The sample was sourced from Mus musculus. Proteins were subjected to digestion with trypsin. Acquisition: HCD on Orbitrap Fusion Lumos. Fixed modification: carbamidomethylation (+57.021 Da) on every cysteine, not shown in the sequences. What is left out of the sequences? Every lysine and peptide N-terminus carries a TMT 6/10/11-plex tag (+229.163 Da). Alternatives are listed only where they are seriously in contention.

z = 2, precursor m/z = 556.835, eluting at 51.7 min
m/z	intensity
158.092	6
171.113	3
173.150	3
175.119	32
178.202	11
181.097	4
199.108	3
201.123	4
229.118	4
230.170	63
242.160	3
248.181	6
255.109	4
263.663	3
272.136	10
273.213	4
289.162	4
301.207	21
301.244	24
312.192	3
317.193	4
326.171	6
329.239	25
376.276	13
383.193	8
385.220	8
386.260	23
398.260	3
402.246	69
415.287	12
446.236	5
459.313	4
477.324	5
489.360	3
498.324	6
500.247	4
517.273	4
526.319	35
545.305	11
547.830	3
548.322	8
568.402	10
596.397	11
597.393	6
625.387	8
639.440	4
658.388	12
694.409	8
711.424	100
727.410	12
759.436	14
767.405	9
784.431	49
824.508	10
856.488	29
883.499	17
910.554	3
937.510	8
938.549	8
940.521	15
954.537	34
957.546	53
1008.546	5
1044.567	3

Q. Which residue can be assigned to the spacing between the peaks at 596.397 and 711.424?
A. Gap of 115.027 observed, consistent with residue mass 115.027 for aspartate (D).

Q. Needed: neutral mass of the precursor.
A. It comes to 1111.655 Da, via (m/z − 1.00728) × 2.

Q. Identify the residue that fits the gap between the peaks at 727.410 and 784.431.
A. Difference 57.021, in line with glycine (G) (residue mass 57.021).

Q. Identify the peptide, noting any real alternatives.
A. VGPLDLNR
Reliability: 99%

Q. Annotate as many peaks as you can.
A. 175.119 [y1]; 289.162 [y2]; 402.246 [y3]; 517.273 [y4]; 727.410 [y6]; 784.431 [y7]; 329.239 [b1]; 386.260 [b2]; 596.397 [b4]; 711.424 [b5]; 824.508 [b6]; 938.549 [b7]; 158.092 [y1-NH3]; 272.136 [y2-NH3]; 385.220 [y3-NH3]; 500.247 [y4-NH3]; 767.405 [y7-NH3]; 301.244 [a1]; 568.402 [a4]; 910.554 [a7]; 547.830 [prec-H2O++]; 548.322 [prec-NH3++]; 201.123 [internal LD-CO]; 229.118 [internal LD]; 326.171 [internal PLD]; 383.193 [internal GPLD]; 230.170 [whole tag]

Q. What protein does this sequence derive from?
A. Epididymis-specific alpha-mannosidase (Man2b2, O54782), residues 716 to 723.